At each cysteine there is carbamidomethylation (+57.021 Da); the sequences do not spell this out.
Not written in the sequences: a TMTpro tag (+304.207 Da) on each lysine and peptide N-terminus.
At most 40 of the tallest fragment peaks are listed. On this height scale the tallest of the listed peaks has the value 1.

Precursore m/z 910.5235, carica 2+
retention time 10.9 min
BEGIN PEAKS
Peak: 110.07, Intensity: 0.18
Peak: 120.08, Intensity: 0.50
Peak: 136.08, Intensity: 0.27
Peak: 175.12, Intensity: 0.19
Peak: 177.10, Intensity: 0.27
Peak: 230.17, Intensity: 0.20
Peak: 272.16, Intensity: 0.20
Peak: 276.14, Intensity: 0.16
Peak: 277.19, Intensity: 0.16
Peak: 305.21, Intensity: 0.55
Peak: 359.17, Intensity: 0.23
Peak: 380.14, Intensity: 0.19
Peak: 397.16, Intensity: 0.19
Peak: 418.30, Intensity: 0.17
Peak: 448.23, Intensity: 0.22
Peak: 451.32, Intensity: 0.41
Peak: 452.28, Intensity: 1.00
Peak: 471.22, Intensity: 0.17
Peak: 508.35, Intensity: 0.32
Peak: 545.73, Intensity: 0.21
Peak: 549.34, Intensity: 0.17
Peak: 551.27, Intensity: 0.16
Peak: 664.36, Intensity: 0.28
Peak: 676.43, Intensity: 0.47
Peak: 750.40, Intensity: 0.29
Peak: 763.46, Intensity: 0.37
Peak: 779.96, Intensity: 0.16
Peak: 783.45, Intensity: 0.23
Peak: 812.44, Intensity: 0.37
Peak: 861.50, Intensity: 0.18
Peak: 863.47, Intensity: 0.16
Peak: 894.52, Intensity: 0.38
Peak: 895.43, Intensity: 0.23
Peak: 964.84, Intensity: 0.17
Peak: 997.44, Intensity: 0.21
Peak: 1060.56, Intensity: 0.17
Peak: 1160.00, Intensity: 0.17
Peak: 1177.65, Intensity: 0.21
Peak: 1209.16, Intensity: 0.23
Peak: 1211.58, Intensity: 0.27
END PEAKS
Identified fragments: 451.32 y1 +K, 508.35 y2 +G, 676.43 y4 +PA, 763.46 y5 +S, 452.28 b1 +F, 894.52 b5, 380.14 int(EYS), 120.08 imm. F, 136.08 imm. Y, 305.21 tag ion
Candidates, best first: {"FLSLEYSPAGK": "99%"}
Modifications: only the fixed ones; Molecular formula: C73[13C]14H136N14[15N]4O23; Theoretical neutral mass: 1819.0377 Da; Mass error: -2.9 ppm; Backbone bonds with an ion: 6 of 10; Observed mass: 1819.032 Da; Stretches of unproven order: L2-E5, P8-A9

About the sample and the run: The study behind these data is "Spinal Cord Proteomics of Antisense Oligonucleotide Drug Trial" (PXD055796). In terms of species, the sample is from Homo sapiens. Experimental condition: run type: fraction series; material: spinal cord tissue; extract: high-pH reversed-phase peptide fraction; fraction: 23. The proteins had been digested by trypsin. Data were collected with HCD fragmentation on Orbitrap Astral.